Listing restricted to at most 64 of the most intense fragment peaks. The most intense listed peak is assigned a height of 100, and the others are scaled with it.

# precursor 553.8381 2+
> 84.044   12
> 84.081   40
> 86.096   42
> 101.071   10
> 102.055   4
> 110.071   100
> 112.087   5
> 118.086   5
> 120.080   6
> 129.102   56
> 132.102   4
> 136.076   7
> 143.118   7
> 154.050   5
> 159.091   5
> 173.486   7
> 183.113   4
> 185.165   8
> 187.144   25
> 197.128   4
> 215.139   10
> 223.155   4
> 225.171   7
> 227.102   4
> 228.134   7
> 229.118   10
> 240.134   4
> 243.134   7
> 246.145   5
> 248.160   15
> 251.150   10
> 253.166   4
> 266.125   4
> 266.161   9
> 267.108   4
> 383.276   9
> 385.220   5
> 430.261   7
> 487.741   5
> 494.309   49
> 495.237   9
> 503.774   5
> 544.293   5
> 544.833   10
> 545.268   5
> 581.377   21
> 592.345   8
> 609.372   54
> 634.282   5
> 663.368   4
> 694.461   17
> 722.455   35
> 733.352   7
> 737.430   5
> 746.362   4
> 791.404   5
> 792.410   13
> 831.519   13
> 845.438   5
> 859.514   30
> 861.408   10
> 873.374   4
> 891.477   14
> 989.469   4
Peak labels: y2 (248.160) | y3 (385.220) | b3 (383.276) | b5 (609.372) | b6 (722.455) | b7 (859.514) | b7^2 (430.261) | b8^2 (494.309) | y1-H2O (102.055) | b2-NH3 (253.166) | b5-NH3 (592.345) | a5 (581.377) | a6 (694.461) | a7 (831.519) | precursor-H2O^2 (544.833) | internal EL-CO (215.139) | internal LH-CO (223.155) | internal PE (227.102) | internal EL (243.134) | internal LH (251.150) | internal HK (266.161) | imm(E-H2O) (84.044) | imm(K-NH3) (84.081) | imm(L/I) (86.096) | imm(H) (110.071) | imm(R-NH3) (112.087)
Candidates:
1. RLLPELHKT: 0.99
Formula: C50H87N15O13 | Error: +0.8 ppm | Matched intensity: 63% | Source protein: Long-chain fatty acid transport protein 4 (SLC27A4, Q6P1M0) | Location: 583-591 | Measured neutral mass: 1105.662 Da | Residues the ladder does not order: R1-L3, P4-E5

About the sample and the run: Sample from Homo sapiens. Recorded for this sample: run type: fraction series; strain: SK-N-MC expressing HLA-A*02:01; material: cells; health: Ewing sarcoma; treatment: interferon gamma; dose: 100 IU/mL; time: 24 h; extract: HLA class I peptides (bb7.2 immunoprecipitation); fraction: 7. The peptides were measured without protease digestion. Acquired on Orbitrap Fusion with HCD.